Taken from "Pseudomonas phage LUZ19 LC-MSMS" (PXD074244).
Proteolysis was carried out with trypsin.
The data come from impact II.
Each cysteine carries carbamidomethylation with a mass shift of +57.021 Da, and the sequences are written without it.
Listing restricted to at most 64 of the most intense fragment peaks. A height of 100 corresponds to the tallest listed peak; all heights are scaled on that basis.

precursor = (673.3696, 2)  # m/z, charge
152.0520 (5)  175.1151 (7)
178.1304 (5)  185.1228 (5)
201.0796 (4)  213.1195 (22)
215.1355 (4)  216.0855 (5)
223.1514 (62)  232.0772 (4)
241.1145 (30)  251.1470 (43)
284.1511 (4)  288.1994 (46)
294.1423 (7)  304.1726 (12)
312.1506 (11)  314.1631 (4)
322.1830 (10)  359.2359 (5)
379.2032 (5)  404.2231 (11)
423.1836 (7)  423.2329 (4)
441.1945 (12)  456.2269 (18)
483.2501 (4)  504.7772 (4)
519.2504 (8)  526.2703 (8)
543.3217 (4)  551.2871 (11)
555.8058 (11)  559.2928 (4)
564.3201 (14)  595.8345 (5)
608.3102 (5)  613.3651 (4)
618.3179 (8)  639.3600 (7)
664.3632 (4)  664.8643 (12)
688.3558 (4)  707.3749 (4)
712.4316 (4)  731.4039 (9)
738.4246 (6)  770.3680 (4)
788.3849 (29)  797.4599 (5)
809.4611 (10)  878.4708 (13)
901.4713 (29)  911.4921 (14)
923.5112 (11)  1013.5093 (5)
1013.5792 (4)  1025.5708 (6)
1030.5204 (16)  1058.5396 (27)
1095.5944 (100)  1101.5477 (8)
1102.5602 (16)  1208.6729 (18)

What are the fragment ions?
{"y1": 175.1151, "y3": 379.2032, "y4": 526.2703, "y5": 639.3600, "y6": 738.4246, "y7": 809.4611, "y8": 923.5112, "y10": 1095.5944, "y11": 1208.6729, "b2": 251.1470, "b3": 322.1830, "b4": 423.2329, "b6": 608.3102, "b7": 707.3749, "y11-18^2+": 595.8345, "b3-18": 304.1726, "a2": 223.1514, "p-18^2+": 664.3632, "p-17^2+": 664.8643}

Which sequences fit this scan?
{"HIATNAVLFFGR": "very strong, 99%"}

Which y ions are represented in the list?
y1, y3, y4, y5, y6, y7, y8, y10 and y11.

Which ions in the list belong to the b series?
b2, b3, b4, b6 and b7.